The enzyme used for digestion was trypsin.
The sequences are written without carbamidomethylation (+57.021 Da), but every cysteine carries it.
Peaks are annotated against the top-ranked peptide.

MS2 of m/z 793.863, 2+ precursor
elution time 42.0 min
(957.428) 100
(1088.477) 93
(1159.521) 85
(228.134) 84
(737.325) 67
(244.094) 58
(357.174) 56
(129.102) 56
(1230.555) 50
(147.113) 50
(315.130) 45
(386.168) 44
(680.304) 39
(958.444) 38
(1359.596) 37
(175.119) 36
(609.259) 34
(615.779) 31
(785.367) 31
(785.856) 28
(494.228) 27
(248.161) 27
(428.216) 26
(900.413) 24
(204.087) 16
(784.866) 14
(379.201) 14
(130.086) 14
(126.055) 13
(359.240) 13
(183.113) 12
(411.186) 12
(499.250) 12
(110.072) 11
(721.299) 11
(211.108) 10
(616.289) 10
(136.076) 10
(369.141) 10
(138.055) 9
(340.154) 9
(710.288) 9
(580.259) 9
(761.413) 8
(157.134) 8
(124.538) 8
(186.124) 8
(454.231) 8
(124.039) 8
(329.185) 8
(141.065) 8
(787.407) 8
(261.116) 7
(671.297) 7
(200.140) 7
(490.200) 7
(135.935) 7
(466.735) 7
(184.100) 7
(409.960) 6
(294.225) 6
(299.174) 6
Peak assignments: y1 at 147.113, y2 at 248.161, y3 at 379.201, y4 at 494.228, y5 at 609.259, y7 at 900.413, y8 at 957.428, y9 at 1088.477, y10 at 1159.521, y10^2+ at 580.259, y11 at 1230.555, y11^2+ at 615.779, y12 at 1359.596, y12^2+ at 680.304, y13^2+ at 737.325, b2 at 228.134, b3 at 357.174, b4 at 428.216, b5 at 499.250, y1-H2O at 129.102, y1-NH3 at 130.086, y12-H2O^2+ at 671.297, b2-NH3 at 211.108, b3-NH3 at 340.154, b4-NH3 at 411.186, a2 at 200.140, a3 at 329.185, precursor-H2O^2+ at 784.866, NE internal at 244.094, NEA internal at 315.130, NEAA internal at 386.168, KDDM internal at 490.200, imm Y at 136.076
Peptide candidates:
1. INEAAMGYKDDMTK (confident)
Chemical formula: C66H107N17O24S2
Measured neutral mass: 1585.711 Da
Stretches of unproven order: Y8-K9